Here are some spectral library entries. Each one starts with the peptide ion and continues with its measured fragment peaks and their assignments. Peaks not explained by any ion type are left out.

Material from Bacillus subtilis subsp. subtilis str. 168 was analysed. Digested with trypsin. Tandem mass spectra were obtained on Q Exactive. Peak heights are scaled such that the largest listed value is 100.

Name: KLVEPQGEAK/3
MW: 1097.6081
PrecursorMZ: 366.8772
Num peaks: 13
101.071 18 immonium Q
102.055 20 immonium E
129.102 100 y1-18
130.086 32 y1-17
147.113 44 y1
201.124 28 y2-17
218.150 73 y2
224.177 10 b2-18
323.244 13 b3-18
341.256 34 b3
404.214 48 y4
452.285 25 b4-18
470.302 27 b4
Estimated probability: 0.99

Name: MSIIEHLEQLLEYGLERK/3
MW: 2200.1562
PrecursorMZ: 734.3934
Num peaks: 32
101.072 11 immonium Q
102.056 8 immonium E
104.053 50 immonium M
110.072 19 immonium H
129.103 11 y1-18
136.076 42 immonium Y
147.113 8 y1
173.129 10 int. SI-28
191.085 28 a2
201.070 9 b2-18
201.124 9 int. SI
219.080 35 b2
243.134 14 int. IE
251.150 10 int. HL
267.109 8 int. EH
303.215 17 y2
314.151 27 b3-18
332.164 12 b3
380.194 16 int. IEH
602.363 70 y5
765.426 100 y6
876.453 12 y7-18
894.470 88 y7
953.483 22 b8
1007.547 42 y8
1081.532 68 b9
1120.631 15 y9
1194.614 37 b10
1377.737 19 y11
1627.880 13 y13
1869.998 15 y15
2070.118 13 y17
Estimated probability: 0.99

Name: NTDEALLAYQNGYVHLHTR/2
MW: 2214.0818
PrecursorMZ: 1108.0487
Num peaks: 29
136.076 8 immonium Y
175.119 15 y1
188.103 5 a2
216.098 36 b2
276.167 27 y2
316.114 37 int. DEA
331.123 5 b3
413.227 52 y3
443.139 6 b4-17
460.167 12 b4
513.189 9 b5-18
514.187 10 b5-17
526.309 30 y4
531.203 64 b5
626.275 11 b6-18
627.265 14 b6-17
644.288 26 b6
663.369 39 y5
740.350 13 b7-17
762.428 12 y6
828.406 9 b8
982.522 13 y8
1096.561 37 y9
1224.629 59 y10
1370.650 6 y11-17
1387.684 100 y11
1458.735 68 y12
1571.825 35 y13
1684.873 11 y14
Estimated probability: 0.99